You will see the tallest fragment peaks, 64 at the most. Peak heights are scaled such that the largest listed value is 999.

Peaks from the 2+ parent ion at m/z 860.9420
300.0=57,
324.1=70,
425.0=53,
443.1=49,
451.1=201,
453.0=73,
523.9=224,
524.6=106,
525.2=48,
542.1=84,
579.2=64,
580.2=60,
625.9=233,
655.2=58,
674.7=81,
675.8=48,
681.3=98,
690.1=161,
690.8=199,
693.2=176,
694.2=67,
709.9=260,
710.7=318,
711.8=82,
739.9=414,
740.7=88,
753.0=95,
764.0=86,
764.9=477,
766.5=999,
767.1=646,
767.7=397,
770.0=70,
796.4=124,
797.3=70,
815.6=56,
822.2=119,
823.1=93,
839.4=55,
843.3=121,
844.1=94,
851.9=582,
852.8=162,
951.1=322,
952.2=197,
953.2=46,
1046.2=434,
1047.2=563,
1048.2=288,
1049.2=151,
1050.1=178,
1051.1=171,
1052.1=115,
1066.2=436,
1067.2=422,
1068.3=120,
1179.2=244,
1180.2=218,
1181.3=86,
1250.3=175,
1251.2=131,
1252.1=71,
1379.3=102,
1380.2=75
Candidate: ELVEAIDEENKYIR
Conf.: 0.99
Mods: none | Theoretical neutral mass: 1719.8679 Da | Intensity explained: 38% | Bond coverage: 11 of 13 | Order taken from the database: Y12-R14
Identified fragments:
mz,ion
324.1,b3-H2O
443.1,a4
451.1,y3
453.0,b4-H2O
523.9,b5-H2O
524.6,y8-H2O++
542.1,b5
579.2,y4
655.2,b6
681.3,y11-H2O++
690.1,y11++
693.2,y5
694.2,y5 isotope
739.9,y12++
770.0,b7
796.4,y13++
822.2,y6
851.9,p-H2O++
951.1,y7
952.2,y7 isotope
1066.2,y8
1179.2,y9
1180.2,y9 isotope
1250.3,y10
1251.2,y10 isotope
1379.3,y11
1380.2,y11 isotope

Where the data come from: Proteolysis was carried out with trypsin. These are CID spectra. Expect fragment mass errors of up to 0.5 m/z.